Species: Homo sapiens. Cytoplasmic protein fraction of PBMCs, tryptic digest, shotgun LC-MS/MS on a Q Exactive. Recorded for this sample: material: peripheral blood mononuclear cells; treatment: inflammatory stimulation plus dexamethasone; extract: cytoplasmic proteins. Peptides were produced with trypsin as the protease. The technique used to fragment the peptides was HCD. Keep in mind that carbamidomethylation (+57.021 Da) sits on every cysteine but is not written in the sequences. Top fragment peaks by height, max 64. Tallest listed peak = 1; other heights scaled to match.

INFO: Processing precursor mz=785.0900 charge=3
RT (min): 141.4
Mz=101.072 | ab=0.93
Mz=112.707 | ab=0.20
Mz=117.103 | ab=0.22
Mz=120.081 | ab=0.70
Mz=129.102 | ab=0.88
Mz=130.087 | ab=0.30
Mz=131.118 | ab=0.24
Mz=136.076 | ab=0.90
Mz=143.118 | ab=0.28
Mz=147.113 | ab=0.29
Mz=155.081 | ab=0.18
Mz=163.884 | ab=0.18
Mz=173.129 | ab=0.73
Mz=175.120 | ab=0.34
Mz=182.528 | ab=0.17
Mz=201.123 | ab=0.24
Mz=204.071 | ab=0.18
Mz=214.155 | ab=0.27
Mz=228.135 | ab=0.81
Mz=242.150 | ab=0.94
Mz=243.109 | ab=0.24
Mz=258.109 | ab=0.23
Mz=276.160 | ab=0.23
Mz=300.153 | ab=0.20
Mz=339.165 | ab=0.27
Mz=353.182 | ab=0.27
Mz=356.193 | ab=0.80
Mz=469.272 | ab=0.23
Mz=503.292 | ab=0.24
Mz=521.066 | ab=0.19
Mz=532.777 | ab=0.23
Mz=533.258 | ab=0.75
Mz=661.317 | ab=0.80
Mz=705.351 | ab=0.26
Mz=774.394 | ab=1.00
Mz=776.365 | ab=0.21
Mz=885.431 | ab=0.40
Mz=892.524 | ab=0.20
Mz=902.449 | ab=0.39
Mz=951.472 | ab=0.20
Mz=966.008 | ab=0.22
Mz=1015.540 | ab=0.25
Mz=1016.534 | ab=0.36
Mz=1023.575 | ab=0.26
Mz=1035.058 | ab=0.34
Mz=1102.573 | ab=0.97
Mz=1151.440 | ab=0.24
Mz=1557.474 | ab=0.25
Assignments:
mz,ion
147.113,y1
276.160,y2
533.258,y4
661.317,y5
774.394,y6
902.449,y7
1015.540,y8
1102.573,y9
228.135,b2
356.193,b3
469.272,b4
129.102,y1-H2O
130.087,y1-NH3
885.431,y7-NH3
339.165,b3-NH3
101.072,Imm-Q
Candidates:
  VQQLQGLLQNQSLQLQEQEK picked at isotope +1 - 90%
Modifications: none
Chemical formula: C100H170N30O35
Calculated mass: 2351.2445 Da
Bonds covered: 11 of 19
From protein: TRAF3-interacting JNK-activating modulator (TRAF3IP3, Q9Y228)
Position in protein: 413-432
Taxon: Homo sapiens
Measured neutral mass: 2352.248 Da (M+1 peak)
Stretches of unproven order: V1-Q2, Q5-Q11, E17-Q18